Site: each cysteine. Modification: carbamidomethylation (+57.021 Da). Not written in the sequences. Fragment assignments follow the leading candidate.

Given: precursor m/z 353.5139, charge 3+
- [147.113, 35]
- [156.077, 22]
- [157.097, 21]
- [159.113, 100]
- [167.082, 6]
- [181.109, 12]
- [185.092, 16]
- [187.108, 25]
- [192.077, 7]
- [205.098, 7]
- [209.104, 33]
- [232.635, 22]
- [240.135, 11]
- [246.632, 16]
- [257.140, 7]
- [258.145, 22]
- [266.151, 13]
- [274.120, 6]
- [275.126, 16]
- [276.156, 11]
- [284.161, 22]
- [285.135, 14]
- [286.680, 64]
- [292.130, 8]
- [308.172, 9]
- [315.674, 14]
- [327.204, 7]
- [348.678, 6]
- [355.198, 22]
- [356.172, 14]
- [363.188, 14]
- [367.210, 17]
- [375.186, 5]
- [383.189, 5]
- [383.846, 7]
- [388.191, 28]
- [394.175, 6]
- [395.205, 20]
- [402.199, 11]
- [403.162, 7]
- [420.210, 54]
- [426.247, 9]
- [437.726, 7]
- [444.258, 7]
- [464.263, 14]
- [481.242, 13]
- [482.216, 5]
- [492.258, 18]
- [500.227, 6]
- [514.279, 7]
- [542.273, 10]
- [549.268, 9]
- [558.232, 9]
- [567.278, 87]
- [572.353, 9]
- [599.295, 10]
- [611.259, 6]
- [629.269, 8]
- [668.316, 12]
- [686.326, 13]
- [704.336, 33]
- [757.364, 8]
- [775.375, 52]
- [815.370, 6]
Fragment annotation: 159.113 = internal SV-CO | 567.278 = y5 | 420.210 = y4 | 775.375 = y7 | 147.113 = y1 | 209.104 = internal AH | 704.336 = y6 | 388.191 = y7++ | 187.108 = internal SV | 284.161 = b3 | 355.198 = b4 | 258.145 = y2-H2O | 157.097 = a2 | 395.205 = internal SVAH | 492.258 = b5 | 185.092 = b2 | 246.632 = b5++ | 363.188 = y3 | 285.135 = internal HF | 464.263 = a5 | 356.172 = internal AHF | 481.242 = y9++ | 266.151 = b3-H2O | 686.326 = y6-H2O | 181.109 = internal AH-CO | 402.199 = y4-H2O | 276.156 = y2 | 549.268 = y5-H2O | 308.172 = internal VAH | 292.130 = internal FGS | 757.364 = y7-H2O | 257.140 = internal HF-CO | 437.726 = y8++ | 327.204 = a4 | 205.098 = internal FG | 348.678 = b7++ | 274.120 = internal FGS-H2O | 167.082 = b2-H2O | 383.189 = b8-H2O++
Proposed sequence: PSVAHFGSEK
Match probability: 99%
Mods: none; Molecular formula: C47H71N13O15; Precursor error: +0.6 ppm; Intensity explained: 73%; Bonds covered: 9 of 9; Protein match: E3 SUMO-protein ligase ZNF451 (ZNF451, Q9Y4E5); Measured neutral mass: 1057.520 Da

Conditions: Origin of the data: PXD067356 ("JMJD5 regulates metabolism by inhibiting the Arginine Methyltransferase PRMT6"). Organisms in this study: Homo sapiens and Mus musculus. The sample: genotype: JMJD5 wild type. Digest: trypsin. MS instrument: Orbitrap Fusion Lumos | fragmentation: HCD.